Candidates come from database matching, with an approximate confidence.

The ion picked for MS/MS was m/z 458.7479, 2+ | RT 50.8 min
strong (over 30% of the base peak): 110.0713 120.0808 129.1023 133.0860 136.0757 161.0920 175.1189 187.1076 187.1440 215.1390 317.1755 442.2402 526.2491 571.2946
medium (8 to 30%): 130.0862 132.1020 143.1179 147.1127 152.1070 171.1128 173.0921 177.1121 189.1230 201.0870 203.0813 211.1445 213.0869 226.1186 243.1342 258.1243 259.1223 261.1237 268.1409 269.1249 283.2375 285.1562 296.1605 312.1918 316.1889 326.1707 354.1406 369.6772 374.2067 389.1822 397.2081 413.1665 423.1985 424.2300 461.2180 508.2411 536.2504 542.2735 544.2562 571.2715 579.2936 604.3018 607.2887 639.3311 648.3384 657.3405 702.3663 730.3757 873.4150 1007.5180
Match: SVWGNLAGL
Certainty: fairly high, 90%
Modified residues: none
Precursor mass error: -0.2 ppm
Bond coverage: 5 of 8
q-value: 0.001
Source protein: CUGBP Elav-like family member 1 (CELF1, Q92879)
Position in protein: 212-220
Taxon: Homo sapiens
Explained peaks: 187.1076 b2, 526.2491 b5-H2O, 639.3311 b6-H2O, 171.1128 y2-H2O, 544.2562 b5, 189.1230 y2, 132.1020 y1, 730.3757 y7, 657.3405 b6

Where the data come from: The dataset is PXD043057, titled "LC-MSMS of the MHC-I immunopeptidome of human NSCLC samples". The specimen is from Homo sapiens. Sample conditions: material: lung tumor tissue; clinical group: non-small cell lung carcinoma; extract: MHC class I immunoprecipitation (W6/32), eluted peptides. The peptides under study were measured in the absence of a protease digestion step. Tandem mass spectra were obtained on orbitrap.